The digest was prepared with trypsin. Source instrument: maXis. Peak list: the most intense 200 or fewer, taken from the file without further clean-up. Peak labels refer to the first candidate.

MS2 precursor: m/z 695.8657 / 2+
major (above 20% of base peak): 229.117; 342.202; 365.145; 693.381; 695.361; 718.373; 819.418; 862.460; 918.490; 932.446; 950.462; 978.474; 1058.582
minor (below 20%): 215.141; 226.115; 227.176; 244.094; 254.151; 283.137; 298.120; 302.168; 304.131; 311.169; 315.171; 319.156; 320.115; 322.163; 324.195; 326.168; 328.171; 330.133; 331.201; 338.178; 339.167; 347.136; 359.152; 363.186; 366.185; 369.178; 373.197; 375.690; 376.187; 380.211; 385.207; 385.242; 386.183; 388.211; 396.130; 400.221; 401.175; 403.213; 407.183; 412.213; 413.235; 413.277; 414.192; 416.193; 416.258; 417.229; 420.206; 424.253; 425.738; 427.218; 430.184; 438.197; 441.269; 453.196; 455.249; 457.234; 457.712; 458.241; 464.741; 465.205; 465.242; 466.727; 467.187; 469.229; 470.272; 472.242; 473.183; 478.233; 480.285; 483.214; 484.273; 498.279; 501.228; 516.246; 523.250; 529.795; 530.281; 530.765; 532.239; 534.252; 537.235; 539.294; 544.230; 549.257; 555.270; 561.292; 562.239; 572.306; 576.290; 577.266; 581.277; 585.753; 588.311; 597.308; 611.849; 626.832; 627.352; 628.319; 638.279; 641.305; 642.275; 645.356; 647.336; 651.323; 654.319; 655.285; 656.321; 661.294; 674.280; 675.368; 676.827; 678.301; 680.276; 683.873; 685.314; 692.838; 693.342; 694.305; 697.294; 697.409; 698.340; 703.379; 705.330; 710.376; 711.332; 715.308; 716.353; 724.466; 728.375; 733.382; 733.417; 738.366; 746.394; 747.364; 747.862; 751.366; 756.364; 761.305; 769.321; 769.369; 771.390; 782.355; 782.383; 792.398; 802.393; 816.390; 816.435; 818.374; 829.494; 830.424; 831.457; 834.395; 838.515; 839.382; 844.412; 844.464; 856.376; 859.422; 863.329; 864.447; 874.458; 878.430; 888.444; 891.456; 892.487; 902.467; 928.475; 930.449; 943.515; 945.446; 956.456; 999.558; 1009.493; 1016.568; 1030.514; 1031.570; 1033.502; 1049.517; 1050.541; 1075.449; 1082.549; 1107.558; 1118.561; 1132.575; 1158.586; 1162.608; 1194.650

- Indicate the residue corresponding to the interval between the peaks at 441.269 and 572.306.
  A difference of 131.037 is observed; it matches methionine (M), residue mass 131.040.

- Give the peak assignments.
  b2 at 229.117, int MTA at 304.131, y3-H2O at 315.171, b3-H2O at 324.195, b3 at 342.202, int TALN at 400.221, a4 at 413.277, y4 at 420.206, b4 at 441.269, y9-H2O++ at 466.727, y5-H2O at 516.246, y5 at 534.252, b5 at 572.306, y6 at 647.336, y7 at 718.373, y8-NH3 at 802.393, y8 at 819.418, y9-H2O at 932.446, y9 at 950.462, y10 at 1049.517, y11 at 1162.608

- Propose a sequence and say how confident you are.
  - VELVMTALNSDAK | near certain

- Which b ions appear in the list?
  b2, b3, b4 and b5.

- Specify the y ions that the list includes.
  y4, y5, y6, y7, y8, y9, y10 and y11.

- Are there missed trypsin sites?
  Missed sites: 0.

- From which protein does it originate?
  Mediator of RNA polymerase II transcription subunit 23 (MED23, F4I4P3), residues 555 to 567 (not unique: other genes encoding it, 3).